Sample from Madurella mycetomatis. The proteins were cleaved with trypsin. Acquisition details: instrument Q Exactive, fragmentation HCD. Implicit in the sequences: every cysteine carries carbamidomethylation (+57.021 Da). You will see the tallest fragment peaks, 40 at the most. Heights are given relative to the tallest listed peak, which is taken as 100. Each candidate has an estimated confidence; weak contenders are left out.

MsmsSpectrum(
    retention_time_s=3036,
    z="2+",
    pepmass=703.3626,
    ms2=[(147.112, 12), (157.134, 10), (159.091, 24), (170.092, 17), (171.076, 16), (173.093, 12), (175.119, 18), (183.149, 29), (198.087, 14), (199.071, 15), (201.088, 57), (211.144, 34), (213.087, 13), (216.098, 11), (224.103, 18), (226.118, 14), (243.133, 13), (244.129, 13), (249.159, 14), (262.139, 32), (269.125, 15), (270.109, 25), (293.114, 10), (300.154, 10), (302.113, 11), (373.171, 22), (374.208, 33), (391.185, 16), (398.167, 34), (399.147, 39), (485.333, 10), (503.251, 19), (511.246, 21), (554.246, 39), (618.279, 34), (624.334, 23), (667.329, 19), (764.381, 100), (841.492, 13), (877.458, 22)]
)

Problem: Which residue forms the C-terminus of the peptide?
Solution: K (lysine).

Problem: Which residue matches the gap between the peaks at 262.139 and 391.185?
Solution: The gap comes to 129.046. The residue that fits is glutamate (E), residue mass 129.043.

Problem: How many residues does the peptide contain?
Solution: It has 12 residues.

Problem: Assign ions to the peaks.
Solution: 764.381 y6 | 201.088 internal AE | 399.147 b4-NH3 | 554.246 y4 | 398.167 b4-H2O | 618.279 internal PLYED | 211.144 internal LP | 374.208 internal PLY | 262.139 y2 | 183.149 internal LP-CO | 270.109 b3-NH3 | 624.334 b6-H2O | 877.458 y7 | 373.171 y3-H2O | 511.246 b5-H2O | 503.251 internal PLYE | 667.329 y5 | 391.185 y3 | 269.125 b3-H2O | 199.071 b2-NH3 | 198.087 b2-H2O | 243.133 internal EL | 244.129 y2-H2O | 173.093 internal AE-CO | 147.112 y1 | 216.098 b2 | 293.114 internal YE

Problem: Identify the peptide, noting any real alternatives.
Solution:
1. QSAELLPLYEDK | 0.99

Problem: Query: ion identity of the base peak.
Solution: The ion y6 accounts for m/z 764.381: the last 6 residues (PLYEDK), charge 1+.

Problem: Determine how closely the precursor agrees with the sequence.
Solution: The expected m/z is 703.3641, making the error -2.1 ppm.